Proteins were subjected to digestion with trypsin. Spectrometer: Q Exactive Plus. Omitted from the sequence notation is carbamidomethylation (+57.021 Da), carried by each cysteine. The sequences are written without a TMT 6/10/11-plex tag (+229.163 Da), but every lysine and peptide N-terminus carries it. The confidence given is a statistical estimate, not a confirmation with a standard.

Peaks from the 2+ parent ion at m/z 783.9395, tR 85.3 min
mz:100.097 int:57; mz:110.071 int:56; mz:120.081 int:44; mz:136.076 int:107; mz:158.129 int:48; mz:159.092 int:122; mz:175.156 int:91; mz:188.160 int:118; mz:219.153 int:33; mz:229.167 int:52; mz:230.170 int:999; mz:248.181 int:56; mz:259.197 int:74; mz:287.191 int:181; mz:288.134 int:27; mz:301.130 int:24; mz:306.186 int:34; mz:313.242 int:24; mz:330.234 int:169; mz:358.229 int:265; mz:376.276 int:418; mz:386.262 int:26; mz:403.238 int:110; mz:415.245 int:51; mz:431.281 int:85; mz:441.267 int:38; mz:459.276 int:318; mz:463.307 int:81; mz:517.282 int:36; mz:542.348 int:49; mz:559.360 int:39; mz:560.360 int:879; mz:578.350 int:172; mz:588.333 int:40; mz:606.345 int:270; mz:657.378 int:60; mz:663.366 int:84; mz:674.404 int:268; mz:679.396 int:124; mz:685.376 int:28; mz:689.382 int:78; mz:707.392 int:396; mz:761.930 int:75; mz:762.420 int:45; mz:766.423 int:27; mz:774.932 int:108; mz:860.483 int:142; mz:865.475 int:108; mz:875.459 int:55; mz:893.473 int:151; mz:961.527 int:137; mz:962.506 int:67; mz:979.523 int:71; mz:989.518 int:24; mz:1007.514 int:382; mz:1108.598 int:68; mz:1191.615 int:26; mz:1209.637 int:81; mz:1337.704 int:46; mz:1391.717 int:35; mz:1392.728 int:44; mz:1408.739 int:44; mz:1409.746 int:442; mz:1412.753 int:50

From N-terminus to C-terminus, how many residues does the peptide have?
It has 10 residues.

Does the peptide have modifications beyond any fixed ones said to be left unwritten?
The answer is no.

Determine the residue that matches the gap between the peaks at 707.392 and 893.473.
A difference of 186.081 is observed; it matches tryptophan (W), residue mass 186.079.

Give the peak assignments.
y1+ +K	376.276
y2+ +S	463.307
y3+ +P	560.360
y4+ +N	674.404
y5+ +W	860.483
y6+ +T	961.527
y7+ +F	1108.598
y8+ +T	1209.637
b1+ +G	287.191
b2+ +A	358.229
b3+ +T	459.276
b4+ +F	606.345
b5+ +T	707.392
b6+ +W	893.473
b7+ +N	1007.514
y3-H2O+	542.348
y4-NH3+	657.378
b3-H2O+	441.267
b4-H2O+	588.333
b5-H2O+	689.382
b6-H2O+	875.459
a1+	259.197
a2+	330.234
a3+	431.281
a4+	578.350
a5+	679.396
a6+	865.475
a7+	979.523
parent-H2O++	774.932
TW internal	288.134
WN internal	301.130
immonium F	120.081
immonium W	159.092
intact tag	230.170

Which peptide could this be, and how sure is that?
GATFTWNPSK (0.99)